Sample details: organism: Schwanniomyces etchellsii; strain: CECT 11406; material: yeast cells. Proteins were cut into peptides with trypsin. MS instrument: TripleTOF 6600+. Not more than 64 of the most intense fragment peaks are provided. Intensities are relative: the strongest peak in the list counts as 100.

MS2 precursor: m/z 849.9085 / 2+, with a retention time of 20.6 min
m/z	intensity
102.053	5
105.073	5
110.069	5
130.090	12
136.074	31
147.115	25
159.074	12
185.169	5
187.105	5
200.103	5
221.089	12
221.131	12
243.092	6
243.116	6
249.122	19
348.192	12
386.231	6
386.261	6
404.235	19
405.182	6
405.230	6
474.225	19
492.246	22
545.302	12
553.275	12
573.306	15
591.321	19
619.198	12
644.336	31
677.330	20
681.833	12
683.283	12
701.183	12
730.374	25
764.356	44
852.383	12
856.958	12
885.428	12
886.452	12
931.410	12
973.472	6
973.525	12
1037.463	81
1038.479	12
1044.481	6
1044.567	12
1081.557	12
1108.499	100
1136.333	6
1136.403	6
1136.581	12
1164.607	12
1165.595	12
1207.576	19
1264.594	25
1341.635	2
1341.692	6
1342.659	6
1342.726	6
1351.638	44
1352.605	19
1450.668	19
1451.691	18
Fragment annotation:
- y(6), 677.330
- y(7) +S, 764.356
- y(9) +WS, 1037.463
- y(10) +A, 1108.499
- y(11) +V, 1207.576
- y(12) +G, 1264.594
- y(13) +S, 1351.638
- y(14) +V, 1450.668
- b(2) +TF, 249.122
- b(3) +V, 348.192
- b(5) +SG, 492.246
- b(6) +V, 591.321
- b(6)-H2O, 573.306
- b(7)-H2O, 644.336
- a(2), 221.131
Peptide: TFVSGVAWSSGTDTQR (prob. 99%)
Calculated mass: 1697.8009 Da
Precursor error: +0.9 ppm
Share of listed intensity explained: 48%
Bonds covered: 8 of 15
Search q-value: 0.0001
Measured neutral mass: 1697.802 Da